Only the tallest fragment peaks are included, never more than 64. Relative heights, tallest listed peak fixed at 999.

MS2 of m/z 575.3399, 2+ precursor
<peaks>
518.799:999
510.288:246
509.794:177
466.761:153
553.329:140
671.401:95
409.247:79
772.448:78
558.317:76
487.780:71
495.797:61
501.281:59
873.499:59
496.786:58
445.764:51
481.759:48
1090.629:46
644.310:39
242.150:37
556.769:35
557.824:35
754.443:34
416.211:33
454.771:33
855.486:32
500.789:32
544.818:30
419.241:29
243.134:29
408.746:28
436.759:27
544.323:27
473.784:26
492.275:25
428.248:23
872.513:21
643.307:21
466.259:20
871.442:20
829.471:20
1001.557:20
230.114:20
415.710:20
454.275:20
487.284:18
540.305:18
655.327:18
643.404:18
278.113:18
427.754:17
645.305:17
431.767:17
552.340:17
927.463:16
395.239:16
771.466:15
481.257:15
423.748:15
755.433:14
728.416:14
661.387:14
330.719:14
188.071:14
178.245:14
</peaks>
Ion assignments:
395.239	b6++
445.764	b7++ +T
509.794	b8++ +Q
242.150	y2-H2O+
243.134	y2-NH3+
558.317	b4-NH3+
671.401	b5-NH3+
771.466	b6-H2O+
772.448	b6-NH3+
872.513	b7-H2O+
873.499	b7-NH3+
436.759	b7-H2O++
1001.557	b8-NH3+
500.789	b8-H2O++
501.281	b8-NH3++
419.241	internal RVY
Suggested sequence: RRVYLTTQL, probable
Modifications: none
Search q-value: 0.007
Species: Homo sapiens
Neutral mass: 1148.665 Da

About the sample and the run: The sample material stems from Homo sapiens. Recorded for this sample: material: CD34-enriched hematopoietic progenitor cells from mobilized blood; clinical group: benign (no hematological malignancy); extract: HLA class I peptides (W6/32 immunoaffinity); method: nano-LC-MS/MS, Orbitrap Fusion Lumos, CID, positive. No protease digestion was performed before the peptides were measured. Fragmented using CID.